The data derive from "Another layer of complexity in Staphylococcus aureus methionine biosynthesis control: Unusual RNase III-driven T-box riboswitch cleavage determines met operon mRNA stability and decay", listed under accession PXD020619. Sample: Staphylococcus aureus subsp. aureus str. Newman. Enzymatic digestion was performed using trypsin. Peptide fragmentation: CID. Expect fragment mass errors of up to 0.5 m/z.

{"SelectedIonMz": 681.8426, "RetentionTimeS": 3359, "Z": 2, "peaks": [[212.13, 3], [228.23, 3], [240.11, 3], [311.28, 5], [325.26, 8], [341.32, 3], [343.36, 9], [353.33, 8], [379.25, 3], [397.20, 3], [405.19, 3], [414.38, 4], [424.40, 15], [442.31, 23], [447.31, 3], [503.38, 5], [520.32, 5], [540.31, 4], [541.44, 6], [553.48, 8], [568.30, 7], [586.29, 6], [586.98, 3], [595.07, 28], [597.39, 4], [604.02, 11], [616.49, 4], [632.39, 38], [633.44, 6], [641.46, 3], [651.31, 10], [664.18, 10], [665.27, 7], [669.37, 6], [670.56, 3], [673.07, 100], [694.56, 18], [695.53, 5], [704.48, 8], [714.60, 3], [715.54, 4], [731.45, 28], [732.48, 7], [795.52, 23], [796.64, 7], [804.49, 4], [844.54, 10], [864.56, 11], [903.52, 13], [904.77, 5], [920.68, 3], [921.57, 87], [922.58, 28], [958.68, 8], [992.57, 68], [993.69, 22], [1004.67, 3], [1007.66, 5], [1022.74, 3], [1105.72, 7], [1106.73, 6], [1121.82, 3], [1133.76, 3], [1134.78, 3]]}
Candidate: VGTIAGC(+57.02)YVTEGK(+8.01)
Confidence in the match: 99%
Modifications: carbamidomethylation on C7 and a heavy SILAC label on K13; Theoretical neutral mass: 1361.6741 Da; Explained intensity: 64%; Bond coverage: 9 of 12; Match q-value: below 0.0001; Protein: Translation initiation factor IF-2 (infB, A6QGG8); Species: Staphylococcus aureus; Precursor neutral mass: 1361.671 Da; Stretches of unproven order: A5-G6, V9-T10, G12-K13
Peaks accounted for: 212.13 = y2 | 341.32 = y3 | 541.44 = y5 | 704.48 = y6 | 864.56 = y7 | 992.57 = y9 | 1105.72 = y10 | 553.48 = y10 2+ | 604.02 = y11 2+ | 632.39 = y12 2+ | 1022.74 = b10 | 595.07 = y11-H2O 2+ | 353.33 = b4-H2O | 641.46 = b7-H2O | 804.49 = b8-H2O | 1004.67 = b10-H2O | 1133.76 = b11-H2O | 343.36 = a4 | 414.38 = a5 | 424.40 = b5-H2O or y4-H2O | 442.31 = y4 or b5 | 903.52 = b9-H2O or y8-H2O | 921.57 = y8 or b9 | 673.07 = precursor-H2O 2+ | 993.69 = y9 M+1 | 1106.73 = y10 M+1